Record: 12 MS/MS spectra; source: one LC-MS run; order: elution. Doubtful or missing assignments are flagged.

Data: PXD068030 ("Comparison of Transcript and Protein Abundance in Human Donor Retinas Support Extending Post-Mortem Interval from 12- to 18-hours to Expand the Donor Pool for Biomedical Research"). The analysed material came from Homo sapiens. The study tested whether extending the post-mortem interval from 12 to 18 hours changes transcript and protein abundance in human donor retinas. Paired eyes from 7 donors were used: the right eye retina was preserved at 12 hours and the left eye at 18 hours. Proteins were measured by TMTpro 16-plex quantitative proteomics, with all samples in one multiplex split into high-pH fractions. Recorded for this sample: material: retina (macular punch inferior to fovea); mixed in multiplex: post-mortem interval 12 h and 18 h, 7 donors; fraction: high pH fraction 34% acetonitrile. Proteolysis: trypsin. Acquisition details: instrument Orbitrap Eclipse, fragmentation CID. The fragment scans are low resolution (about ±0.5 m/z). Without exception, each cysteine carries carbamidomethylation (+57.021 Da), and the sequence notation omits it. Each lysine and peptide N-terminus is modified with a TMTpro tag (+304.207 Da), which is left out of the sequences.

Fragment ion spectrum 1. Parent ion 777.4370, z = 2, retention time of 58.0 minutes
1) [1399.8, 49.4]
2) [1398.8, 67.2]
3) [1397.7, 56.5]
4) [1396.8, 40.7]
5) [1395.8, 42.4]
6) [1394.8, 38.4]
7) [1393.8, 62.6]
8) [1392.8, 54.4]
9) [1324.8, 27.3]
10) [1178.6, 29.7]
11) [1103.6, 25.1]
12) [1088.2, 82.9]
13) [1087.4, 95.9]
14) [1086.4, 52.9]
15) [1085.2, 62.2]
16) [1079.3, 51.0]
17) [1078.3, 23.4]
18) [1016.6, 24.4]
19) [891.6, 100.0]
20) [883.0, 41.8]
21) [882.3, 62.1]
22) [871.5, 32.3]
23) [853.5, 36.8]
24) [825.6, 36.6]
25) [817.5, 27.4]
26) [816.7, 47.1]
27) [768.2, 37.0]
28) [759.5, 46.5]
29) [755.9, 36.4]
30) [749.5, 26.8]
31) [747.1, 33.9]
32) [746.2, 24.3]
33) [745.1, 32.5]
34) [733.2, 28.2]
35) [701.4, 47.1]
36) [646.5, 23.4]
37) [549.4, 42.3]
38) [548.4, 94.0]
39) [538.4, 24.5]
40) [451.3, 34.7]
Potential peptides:
1. AFCGIYSK (90%)
Ions assigned: 451.3 y1, 538.4 y2, 701.4 y3, 871.5 y5, 1178.6 y7, 853.5 b5, 1016.6 b6, 1103.6 b7, 768.2 precursor-H2O^2+

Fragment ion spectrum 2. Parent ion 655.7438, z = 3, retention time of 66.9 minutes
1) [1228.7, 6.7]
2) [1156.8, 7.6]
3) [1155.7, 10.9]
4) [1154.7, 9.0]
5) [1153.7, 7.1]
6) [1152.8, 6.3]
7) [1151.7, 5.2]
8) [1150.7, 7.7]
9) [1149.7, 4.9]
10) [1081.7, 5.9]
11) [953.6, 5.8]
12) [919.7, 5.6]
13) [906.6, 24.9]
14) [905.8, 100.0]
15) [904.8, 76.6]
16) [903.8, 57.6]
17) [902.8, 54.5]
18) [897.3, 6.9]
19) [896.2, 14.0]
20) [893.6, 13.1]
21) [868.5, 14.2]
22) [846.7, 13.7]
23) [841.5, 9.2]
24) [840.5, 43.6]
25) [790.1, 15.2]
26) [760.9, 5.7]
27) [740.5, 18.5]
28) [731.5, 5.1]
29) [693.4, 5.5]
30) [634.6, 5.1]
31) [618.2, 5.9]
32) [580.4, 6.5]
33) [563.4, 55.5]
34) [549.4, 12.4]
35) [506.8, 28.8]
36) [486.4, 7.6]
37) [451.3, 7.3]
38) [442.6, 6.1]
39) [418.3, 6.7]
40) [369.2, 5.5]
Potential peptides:
1. KFQIPQEVLVR (99%)
Ions assigned: 486.4 y4, 840.5 y7, 953.6 y8, 1081.7 y9, 1228.7 y10, 506.8 b3^2+, 563.4 b4^2+, 740.5 b7^2+, 790.1 b8^2+, 846.7 b9^2+, 896.2 b10^2+, 731.5 b7-H2O^2+, 841.5 y7 iso1

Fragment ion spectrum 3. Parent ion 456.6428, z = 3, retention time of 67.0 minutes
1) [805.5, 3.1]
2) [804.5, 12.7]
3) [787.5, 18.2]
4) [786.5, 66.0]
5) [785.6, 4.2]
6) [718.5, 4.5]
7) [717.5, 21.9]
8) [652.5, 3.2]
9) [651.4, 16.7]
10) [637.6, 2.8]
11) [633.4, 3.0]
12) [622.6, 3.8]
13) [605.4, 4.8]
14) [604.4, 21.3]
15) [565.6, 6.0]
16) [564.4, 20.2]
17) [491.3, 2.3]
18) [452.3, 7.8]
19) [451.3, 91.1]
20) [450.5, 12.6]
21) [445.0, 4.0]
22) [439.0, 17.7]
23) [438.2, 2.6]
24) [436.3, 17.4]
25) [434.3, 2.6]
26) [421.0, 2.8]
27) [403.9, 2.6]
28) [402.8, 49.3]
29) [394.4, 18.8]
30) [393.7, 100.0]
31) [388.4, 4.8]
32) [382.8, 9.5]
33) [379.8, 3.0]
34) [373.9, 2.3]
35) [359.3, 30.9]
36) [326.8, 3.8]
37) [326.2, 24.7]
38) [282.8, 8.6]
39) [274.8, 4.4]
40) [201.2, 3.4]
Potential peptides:
1. SVIISIK (50%)
2. SVLISLK (50%)
Ions assigned, taking the likeliest candidate: 451.3 y1, 564.4 y2, 282.8 y2^2+, 651.4 y3, 326.2 y3^2+, 382.8 y4^2+, 491.3 b2, 604.4 b3, 717.5 b4, 359.3 b4^2+, 804.5 b5, 402.8 b5^2+, 434.3 y1-NH3, 633.4 y3-H2O, 373.9 y4-H2O^2+, 786.5 b5-H2O, 393.7 b5-H2O^2+, 452.3 y1 iso1, 565.6 y2 iso1, 605.4 b3 iso1, 652.5 y3 iso1, 718.5 b4 iso1, 787.5 b5-H2O iso1, 805.5 b5 iso1

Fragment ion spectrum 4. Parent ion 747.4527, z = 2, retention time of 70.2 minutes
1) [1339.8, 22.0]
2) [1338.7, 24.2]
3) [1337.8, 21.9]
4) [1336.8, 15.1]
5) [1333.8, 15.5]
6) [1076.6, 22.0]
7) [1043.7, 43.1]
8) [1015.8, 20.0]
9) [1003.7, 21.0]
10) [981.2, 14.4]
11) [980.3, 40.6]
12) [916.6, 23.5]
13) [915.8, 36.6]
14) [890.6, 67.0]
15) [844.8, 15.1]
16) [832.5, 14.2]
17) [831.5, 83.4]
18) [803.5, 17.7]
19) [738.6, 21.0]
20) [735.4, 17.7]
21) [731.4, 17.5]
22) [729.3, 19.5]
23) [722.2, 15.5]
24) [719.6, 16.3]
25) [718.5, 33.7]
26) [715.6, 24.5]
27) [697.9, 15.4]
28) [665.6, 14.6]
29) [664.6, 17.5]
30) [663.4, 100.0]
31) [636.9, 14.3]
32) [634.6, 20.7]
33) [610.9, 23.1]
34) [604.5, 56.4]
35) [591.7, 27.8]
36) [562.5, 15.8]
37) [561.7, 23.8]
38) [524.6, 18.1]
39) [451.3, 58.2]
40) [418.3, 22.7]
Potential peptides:
1. LWNIPDK (95%)
Ions assigned: 451.3 y1, 663.4 y3, 890.6 y5, 1076.6 y6, 418.3 b1, 604.5 b2, 718.5 b3, 831.5 b4, 1043.7 b6, 803.5 a4, 738.6 precursor-H2O^2+, 664.6 y3 iso1, 719.6 b3 iso1, 832.5 b4 iso1

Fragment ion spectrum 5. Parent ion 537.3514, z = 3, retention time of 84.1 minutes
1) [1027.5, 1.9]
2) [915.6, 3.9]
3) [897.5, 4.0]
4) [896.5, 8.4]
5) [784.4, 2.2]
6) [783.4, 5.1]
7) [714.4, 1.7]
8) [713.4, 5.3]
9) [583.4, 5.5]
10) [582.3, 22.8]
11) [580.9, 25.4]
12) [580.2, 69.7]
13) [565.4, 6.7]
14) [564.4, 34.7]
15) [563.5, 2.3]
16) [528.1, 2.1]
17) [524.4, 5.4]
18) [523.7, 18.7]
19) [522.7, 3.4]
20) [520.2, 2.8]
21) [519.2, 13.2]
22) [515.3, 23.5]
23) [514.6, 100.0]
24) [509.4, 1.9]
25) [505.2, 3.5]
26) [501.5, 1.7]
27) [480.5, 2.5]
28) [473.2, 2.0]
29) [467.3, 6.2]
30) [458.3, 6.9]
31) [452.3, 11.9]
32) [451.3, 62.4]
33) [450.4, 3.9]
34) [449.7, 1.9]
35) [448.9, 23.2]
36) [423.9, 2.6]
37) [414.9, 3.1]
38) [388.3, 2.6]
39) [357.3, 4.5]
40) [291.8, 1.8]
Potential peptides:
1. IVESLSLLK (75%)
Ions assigned: 451.3 y1, 564.4 y2, 423.9 b5^2+, 467.3 b6^2+, 523.7 b7^2+, 580.2 b8^2+, 414.9 b5-H2O^2+, 915.6 b6-H2O, 458.3 b6-H2O^2+, 514.6 b7-H2O^2+, 452.3 y1 iso1, 565.4 y2 iso1

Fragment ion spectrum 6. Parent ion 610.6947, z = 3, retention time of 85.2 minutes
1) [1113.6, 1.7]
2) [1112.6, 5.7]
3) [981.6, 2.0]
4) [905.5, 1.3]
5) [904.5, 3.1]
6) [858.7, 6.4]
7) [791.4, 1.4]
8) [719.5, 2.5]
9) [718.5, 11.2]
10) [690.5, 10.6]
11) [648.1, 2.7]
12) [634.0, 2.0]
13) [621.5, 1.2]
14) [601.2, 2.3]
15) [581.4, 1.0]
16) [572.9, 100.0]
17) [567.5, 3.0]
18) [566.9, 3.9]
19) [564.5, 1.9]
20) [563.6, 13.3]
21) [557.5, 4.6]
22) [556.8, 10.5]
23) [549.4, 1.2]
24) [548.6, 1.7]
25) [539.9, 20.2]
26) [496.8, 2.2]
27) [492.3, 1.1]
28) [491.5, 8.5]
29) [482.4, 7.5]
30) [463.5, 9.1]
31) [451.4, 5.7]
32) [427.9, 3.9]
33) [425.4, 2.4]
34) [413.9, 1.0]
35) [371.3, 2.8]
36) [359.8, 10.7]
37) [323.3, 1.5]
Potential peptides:
1. ETLFSVMPGLK (90%)
Ions assigned: 451.4 y1, 621.5 y3, 718.5 y4, 359.8 y4^2+, 425.4 y5^2+, 981.6 b6, 491.5 b6^2+, 1112.6 b7, 556.8 b7^2+, 690.5 b10^2+, 482.4 b6-H2O^2+, 719.5 y4 iso1, 1113.6 b7 iso1

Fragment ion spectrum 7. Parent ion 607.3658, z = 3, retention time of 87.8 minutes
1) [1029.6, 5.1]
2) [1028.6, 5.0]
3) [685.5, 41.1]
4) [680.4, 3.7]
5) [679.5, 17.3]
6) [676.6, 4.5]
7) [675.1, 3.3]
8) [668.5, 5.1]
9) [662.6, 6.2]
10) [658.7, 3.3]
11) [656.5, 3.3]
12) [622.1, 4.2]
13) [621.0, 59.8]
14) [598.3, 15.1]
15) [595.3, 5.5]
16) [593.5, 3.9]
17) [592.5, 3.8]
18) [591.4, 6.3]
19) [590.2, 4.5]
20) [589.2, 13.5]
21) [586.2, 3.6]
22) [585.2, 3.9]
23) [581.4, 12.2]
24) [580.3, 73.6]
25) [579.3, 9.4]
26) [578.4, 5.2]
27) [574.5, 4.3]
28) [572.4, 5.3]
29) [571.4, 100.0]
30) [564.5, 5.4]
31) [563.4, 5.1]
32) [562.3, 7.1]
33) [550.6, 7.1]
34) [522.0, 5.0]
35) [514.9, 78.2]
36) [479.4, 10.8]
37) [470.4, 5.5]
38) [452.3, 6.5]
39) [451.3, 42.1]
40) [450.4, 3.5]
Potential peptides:
1. FGFSTLALVEK (99%)
Ions assigned: 451.3 y1, 580.3 y2, 679.5 y3, 479.4 b6^2+, 1028.6 b7, 514.9 b7^2+, 571.4 b8^2+, 621.0 b9^2+, 581.4 y2 iso1, 680.4 y3 iso1

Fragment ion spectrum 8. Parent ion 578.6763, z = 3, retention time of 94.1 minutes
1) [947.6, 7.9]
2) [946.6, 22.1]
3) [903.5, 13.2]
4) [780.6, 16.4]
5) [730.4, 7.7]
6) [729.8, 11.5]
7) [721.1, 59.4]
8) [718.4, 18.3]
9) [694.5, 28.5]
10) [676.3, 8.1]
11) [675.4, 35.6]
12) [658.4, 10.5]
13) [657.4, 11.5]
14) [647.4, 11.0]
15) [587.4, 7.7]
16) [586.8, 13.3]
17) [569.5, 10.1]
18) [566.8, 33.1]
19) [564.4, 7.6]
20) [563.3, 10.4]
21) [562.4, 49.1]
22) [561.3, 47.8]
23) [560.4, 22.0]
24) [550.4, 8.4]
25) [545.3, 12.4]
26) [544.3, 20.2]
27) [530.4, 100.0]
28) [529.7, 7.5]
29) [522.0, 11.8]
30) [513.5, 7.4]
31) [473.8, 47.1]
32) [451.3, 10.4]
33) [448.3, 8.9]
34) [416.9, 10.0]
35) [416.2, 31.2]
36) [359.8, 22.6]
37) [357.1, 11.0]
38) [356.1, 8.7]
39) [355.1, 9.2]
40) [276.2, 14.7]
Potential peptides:
1. SLAAALDILNTATR (99%)
Ions assigned: 276.2 y2, 448.3 y4, 562.4 y5, 675.4 y6, 903.5 y8, 647.4 b4, 718.4 b5, 359.8 b5^2+, 946.6 b7, 473.8 b7^2+, 530.4 b8^2+, 586.8 b9^2+, 694.5 b11^2+, 780.6 b13^2+, 657.4 y6-H2O, 721.1 b12-H2O^2+, 544.3 y10^2+ or y5-H2O, 563.3 y5 iso1, 676.3 y6 iso1, 947.6 b7 iso1

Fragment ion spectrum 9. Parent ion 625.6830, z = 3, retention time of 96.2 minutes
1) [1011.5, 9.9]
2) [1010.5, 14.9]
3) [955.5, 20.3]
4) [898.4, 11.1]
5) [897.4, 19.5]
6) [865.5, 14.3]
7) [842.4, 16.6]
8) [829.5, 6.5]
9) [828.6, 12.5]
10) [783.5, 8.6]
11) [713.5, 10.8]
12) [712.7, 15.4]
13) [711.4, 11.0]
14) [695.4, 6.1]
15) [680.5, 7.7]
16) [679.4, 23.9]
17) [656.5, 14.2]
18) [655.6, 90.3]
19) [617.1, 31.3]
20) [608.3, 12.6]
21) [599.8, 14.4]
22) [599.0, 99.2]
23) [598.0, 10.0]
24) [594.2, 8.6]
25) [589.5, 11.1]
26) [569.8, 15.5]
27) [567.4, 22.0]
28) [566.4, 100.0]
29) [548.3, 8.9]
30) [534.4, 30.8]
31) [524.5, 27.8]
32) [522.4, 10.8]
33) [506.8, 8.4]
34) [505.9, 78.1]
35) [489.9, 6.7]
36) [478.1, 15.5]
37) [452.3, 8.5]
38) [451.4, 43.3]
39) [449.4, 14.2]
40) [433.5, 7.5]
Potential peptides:
1. MFGAWLGELDK (99%)
Ions assigned: 451.4 y1, 566.4 y2, 679.4 y3, 865.5 y5, 489.9 y6^2+, 711.4 b4, 897.4 b5, 449.4 b5^2+, 1010.5 b6, 505.9 b6^2+, 534.4 b7^2+, 599.0 b8^2+, 655.6 b9^2+, 548.3 y2-H2O, 452.3 y1 iso1, 567.4 y2 iso1, 680.5 y3 iso1, 898.4 b5 iso1, 1011.5 b6 iso1

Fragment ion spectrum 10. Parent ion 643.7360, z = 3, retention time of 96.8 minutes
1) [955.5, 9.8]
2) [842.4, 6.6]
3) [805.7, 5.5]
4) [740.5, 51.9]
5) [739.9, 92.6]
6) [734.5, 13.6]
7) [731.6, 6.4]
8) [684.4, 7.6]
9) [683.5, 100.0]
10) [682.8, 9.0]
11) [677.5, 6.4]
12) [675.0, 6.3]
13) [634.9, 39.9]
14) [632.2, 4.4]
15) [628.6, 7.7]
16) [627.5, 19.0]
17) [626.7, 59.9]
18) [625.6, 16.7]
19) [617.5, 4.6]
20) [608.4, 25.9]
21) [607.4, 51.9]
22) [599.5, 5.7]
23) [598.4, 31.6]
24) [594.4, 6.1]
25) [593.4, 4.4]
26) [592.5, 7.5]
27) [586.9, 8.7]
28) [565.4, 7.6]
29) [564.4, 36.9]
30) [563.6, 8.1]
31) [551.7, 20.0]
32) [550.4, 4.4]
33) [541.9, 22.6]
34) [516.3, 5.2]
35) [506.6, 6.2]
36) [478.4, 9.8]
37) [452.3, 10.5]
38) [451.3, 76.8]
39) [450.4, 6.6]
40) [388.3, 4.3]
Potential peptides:
1. TLYTDIAIGLLK (90%)
Ions assigned: 451.3 y1, 564.4 y2, 677.5 y3, 734.5 y4, 516.3 y7^2+, 506.6 b6^2+, 541.9 b7^2+, 598.4 b8^2+, 626.7 b9^2+, 683.5 b10^2+, 739.9 b11^2+, 452.3 y1 iso1, 565.4 y2 iso1

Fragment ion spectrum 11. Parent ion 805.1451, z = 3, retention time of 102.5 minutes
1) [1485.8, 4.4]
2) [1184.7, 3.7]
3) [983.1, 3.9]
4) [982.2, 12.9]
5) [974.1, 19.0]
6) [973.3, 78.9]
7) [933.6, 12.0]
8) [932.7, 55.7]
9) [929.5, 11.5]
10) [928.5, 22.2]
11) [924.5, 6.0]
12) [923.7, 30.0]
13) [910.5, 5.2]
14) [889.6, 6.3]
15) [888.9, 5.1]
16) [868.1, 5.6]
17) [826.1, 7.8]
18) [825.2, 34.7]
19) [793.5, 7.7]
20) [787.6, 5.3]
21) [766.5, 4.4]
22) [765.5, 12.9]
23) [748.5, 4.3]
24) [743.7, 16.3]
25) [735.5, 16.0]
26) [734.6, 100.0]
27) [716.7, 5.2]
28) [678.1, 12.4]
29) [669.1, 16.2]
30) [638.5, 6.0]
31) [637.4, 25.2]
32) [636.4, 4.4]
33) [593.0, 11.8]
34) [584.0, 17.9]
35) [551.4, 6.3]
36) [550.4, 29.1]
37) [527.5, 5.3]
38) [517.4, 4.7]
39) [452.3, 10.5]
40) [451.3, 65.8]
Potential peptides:
1. VLPIEQSLSTLYQSVK (90%)
Ions assigned: 451.3 y1, 550.4 y2, 637.4 y3, 765.5 y4, 928.5 y5, 517.4 b2, 1184.7 b8, 593.0 b8^2+, 636.4 b9^2+, 1485.8 b11, 743.7 b11^2+, 825.2 b12^2+, 888.9 b13^2+, 932.7 b14^2+, 982.2 b15^2+, 910.5 y5-H2O, 584.0 b8-H2O^2+, 678.1 b10-H2O^2+, 734.6 b11-H2O^2+, 923.7 b14-H2O^2+, 973.3 b15-H2O^2+, 452.3 y1 iso1, 551.4 y2 iso1, 638.5 y3 iso1, 766.5 y4 iso1, 929.5 y5 iso1

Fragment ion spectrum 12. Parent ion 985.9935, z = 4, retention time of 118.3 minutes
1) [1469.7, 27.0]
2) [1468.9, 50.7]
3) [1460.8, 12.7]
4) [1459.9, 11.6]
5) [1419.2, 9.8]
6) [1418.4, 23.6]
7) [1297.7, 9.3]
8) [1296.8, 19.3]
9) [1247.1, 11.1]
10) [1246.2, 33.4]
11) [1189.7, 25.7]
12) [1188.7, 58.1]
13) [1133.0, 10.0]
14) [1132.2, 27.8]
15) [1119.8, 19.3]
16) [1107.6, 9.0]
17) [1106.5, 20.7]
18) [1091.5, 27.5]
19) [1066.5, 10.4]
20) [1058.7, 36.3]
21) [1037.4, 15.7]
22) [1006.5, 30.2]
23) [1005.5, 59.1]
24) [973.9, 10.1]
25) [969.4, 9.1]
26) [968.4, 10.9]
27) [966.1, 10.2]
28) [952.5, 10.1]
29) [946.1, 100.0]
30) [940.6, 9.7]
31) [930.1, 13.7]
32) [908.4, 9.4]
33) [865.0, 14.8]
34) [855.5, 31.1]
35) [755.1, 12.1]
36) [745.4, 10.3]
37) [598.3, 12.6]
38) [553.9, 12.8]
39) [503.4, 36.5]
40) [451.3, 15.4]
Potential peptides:
1. ASFEEASNQLINHIEQFLDTNETPYFM[Oxidation]K (90%)
Ions assigned: 451.3 y1, 598.3 y2, 745.4 y3, 908.4 y4, 1005.5 y5, 503.4 y5^2+, 1106.5 y6, 553.9 y6^2+, 930.1 b14^2+, 1058.7 b16^2+, 1132.2 b17^2+, 1188.7 b18^2+, 1246.2 b19^2+, 1296.8 b20^2+, 1418.4 b22^2+, 1468.9 b23^2+, 1459.9 b23-H2O^2+, 1006.5 y5 iso1, 1107.6 y6 iso1